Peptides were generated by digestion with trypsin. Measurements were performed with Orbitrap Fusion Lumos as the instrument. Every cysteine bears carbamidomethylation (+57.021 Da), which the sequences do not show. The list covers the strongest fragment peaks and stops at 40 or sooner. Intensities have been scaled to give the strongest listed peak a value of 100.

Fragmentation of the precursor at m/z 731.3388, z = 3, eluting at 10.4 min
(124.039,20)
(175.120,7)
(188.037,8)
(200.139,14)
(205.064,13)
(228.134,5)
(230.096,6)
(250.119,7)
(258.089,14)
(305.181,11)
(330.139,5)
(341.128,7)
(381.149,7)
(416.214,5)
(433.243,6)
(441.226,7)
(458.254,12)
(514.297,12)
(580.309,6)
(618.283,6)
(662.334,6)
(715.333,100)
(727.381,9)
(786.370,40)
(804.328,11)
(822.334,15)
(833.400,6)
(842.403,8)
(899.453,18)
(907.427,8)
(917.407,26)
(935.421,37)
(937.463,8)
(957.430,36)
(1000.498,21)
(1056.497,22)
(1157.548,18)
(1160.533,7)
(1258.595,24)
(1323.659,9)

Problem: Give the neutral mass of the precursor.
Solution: 2190.995 Da, the result of (m/z minus 1.00728) times 3.

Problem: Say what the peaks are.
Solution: 175.120 y(1) +R, 458.254 y(3) +PW, 618.283 y(4) +C, 715.333 y(5) +P, 786.370 y(6) +A, 899.453 y(7) +L, 1000.498 y(8) +T, 1160.533 y(9) +C, 381.149 b(4), 822.334 b(8), 935.421 b(9) +L, 441.226 y(3)-NH3, 804.328 b(8)-H2O, 917.407 b(9)-H2O, 907.427 a(9), 230.096 internal PC-CO, 258.089 internal PC

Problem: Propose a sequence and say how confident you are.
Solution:
1. EGGHPQESLPCTLAPCPWR (prob. 0.99)

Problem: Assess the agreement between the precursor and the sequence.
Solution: The error is +0.3 ppm, given a calculated m/z of 731.3386.

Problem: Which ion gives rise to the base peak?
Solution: The peak at m/z 715.333 is y(5): the last 5 residues (PCPWR), charge 1+.